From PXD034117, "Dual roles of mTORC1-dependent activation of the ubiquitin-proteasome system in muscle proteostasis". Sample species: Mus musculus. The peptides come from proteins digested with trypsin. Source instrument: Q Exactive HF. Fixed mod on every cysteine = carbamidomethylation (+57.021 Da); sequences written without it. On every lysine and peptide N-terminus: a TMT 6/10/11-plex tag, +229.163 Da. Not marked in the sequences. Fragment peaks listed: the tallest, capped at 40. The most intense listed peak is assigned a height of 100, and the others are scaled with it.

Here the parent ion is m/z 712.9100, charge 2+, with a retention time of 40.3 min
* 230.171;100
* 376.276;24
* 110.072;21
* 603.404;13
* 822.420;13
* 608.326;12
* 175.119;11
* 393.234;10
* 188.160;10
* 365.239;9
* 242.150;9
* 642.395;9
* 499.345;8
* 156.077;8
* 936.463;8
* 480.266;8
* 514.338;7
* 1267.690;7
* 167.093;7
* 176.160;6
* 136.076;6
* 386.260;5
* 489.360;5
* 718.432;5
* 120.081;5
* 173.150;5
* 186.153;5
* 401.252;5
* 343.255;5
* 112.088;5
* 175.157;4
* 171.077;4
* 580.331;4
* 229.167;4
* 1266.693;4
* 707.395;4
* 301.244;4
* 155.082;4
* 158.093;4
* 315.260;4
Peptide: YSQVDNLK
Assignment confidence: 90%
Molecular formula: C58[13C]8H107N13[15N]2O19 | Theoretical neutral mass: 1423.8077 Da | Share of listed intensity explained: 57% | Cleavages seen: 7 of 7 | Source protein: Actin-binding Rho-activating protein (Abra, Q8BUZ1) | Residues: 233-240 | Precursor neutral mass: 1423.805 Da | Order not shown by the fragments: none
Explained peaks: 136.08: imm(Y), 230.17: tag ion, 365.24: a1+, 376.28: y1+, 393.23: b1+, 480.27: b2+, 489.36: y2+, 580.33: a3+, 603.40: y3+, 608.33: b3+, 707.40: b4+, 718.43: y4+, 822.42: b5+, 936.46: b6+